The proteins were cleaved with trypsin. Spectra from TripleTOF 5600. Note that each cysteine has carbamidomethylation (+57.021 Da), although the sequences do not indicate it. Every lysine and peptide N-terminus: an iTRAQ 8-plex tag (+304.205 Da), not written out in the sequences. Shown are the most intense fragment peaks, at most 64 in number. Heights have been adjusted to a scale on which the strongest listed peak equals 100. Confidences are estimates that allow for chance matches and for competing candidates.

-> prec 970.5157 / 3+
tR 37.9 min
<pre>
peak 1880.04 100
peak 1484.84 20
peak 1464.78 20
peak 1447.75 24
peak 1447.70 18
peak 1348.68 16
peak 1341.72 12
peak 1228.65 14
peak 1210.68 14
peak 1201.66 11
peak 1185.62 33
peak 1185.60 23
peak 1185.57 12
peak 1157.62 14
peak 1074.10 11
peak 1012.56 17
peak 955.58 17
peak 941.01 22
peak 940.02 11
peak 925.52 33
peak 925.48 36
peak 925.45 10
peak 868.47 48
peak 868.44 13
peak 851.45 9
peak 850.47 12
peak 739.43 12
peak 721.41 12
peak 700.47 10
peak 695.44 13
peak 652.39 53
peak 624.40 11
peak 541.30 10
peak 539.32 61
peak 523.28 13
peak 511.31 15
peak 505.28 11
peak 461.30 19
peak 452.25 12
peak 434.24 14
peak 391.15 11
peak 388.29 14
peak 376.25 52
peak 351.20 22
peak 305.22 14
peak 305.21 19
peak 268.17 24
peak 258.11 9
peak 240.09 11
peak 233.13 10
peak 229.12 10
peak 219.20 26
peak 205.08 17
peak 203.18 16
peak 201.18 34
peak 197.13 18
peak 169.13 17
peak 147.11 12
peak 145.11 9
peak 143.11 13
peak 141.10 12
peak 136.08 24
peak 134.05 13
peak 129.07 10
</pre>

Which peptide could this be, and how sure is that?
AYLSEGPYYVKPVATTAVEGAD
Estimated confidence: confident
Other candidates: -

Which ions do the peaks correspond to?
y1 (134.05) | y2 (205.08) | y4 (391.15) | b1 (376.25) | b2 (539.32) | b3 (652.39) | b4 (739.43) | b5 (868.47) | b6 (925.48) | b8 (1185.60) | b9 (1348.68) | b10 (1447.75) | b11 (1880.04) | b14^2+ (1074.10) | b17^2+ (1210.68) | b4-18 (721.41) | b5-18 (850.47) | b17-18^2+ (1201.66) | a2 (511.31) | a3 (624.40) | a8 (1157.62) | int(GA) (129.07) | int(VE) (229.12) | int(PVA) (268.17) | int(PVATTA) (541.30) | int(YVK) (695.44) | int(KPVA) (700.47) | immonium Y (136.08)

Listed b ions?
b1, b2, b3, b4, b5, b6, b8, b9, b10, b11, b14 and b17.

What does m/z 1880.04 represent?
The annotation at m/z 1880.04 is b11, which stands for the first 11 residues (AYLSEGPYYVK), charge 1+.

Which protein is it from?
26S proteasome non-ATPase regulatory subunit 5 (Psmd5, Q8BJY1), residues 483 to 504.

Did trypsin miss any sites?
No missed cleavages.